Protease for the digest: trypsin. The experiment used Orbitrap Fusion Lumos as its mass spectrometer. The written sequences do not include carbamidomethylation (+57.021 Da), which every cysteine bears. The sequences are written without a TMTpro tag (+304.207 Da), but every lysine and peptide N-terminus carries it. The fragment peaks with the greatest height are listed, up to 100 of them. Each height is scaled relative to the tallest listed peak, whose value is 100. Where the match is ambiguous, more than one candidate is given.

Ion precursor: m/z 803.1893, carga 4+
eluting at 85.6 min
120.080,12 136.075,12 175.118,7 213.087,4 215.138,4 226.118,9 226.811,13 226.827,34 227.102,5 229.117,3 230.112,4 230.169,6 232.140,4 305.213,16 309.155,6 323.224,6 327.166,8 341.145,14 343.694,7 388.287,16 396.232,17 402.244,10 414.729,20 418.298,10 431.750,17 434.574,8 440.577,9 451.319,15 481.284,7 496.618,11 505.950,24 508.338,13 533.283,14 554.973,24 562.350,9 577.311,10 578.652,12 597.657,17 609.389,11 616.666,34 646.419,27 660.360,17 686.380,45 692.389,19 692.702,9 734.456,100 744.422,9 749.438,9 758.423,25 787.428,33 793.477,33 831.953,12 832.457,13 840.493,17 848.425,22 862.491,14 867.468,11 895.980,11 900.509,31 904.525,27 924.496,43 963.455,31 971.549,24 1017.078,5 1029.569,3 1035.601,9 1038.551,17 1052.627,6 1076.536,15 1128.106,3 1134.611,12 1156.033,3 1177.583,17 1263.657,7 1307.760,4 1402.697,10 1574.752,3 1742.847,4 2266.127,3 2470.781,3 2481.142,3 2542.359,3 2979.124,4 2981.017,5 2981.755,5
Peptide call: IVEFIEKPDQPQTLDSDIMAVGR (confidence 0.65); else IVEFIEKPDQPQTLDSDLMAVGR (confidence 0.35)
Marked peaks, assuming the first: imm. F at 120.080, y1 at 175.118, y2 at 232.140, intact tag at 305.213, PQT-H2O internal at 309.155, PQT internal at 327.166, PDQ internal at 341.145, y4 at 402.244, b1 at 418.298, y5 at 533.283, b7++ at 734.456, b4 at 793.477, b9++ at 840.493, y8 at 848.425, b10++ at 904.525, y9 at 963.455, b12++ at 1017.078, b6 at 1035.601, y10 at 1076.536, y11 at 1177.583, y13 at 1402.697, y16 at 1742.847